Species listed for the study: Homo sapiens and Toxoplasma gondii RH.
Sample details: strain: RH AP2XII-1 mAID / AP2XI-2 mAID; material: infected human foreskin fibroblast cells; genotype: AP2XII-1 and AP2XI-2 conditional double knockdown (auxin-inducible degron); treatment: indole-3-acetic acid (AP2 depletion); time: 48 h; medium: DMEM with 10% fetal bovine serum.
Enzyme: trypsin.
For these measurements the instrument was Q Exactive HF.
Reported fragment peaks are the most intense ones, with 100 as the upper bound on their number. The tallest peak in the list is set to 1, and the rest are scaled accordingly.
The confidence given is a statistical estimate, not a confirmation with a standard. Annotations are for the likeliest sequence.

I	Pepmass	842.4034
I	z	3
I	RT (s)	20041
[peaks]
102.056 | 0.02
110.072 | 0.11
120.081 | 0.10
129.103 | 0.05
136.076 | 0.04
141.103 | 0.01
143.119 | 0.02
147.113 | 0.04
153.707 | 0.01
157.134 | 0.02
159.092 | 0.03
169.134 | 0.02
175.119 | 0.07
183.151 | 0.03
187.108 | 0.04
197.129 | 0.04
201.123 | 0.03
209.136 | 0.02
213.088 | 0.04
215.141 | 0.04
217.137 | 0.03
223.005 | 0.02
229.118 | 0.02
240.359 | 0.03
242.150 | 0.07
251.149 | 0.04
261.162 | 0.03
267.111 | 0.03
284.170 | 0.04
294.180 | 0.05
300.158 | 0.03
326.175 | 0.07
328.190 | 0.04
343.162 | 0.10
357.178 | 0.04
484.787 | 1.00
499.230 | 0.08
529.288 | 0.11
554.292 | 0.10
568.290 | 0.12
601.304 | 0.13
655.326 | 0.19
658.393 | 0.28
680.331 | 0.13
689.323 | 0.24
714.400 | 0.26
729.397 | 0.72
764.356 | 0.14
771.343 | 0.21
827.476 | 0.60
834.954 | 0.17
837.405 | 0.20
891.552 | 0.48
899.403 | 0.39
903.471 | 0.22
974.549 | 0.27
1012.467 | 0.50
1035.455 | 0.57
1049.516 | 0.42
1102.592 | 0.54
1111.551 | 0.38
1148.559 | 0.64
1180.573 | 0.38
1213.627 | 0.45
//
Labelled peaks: y1 = 147.113; y2 = 294.180; y4 = 554.292; y6 = 771.343; y8 = 1035.455; y9 = 1148.559; b4 = 499.230; b6 = 655.326; b8 = 899.403; b9 = 1012.467; b10 = 1111.551; b12++ = 689.323; y1-H2O = 129.103; b12-H2O++ = 680.331; immonium E = 102.056; immonium H = 110.072; immonium F = 120.081; immonium Y = 136.076
Proposed peptide: [Formyl]-YGIHGVEDLVHEIYTC[Carbamidomethyl]GPYFK - leaning, 65%; else another sequence or form - doubtful, 35%
Precursor neutral mass: 2524.188 Da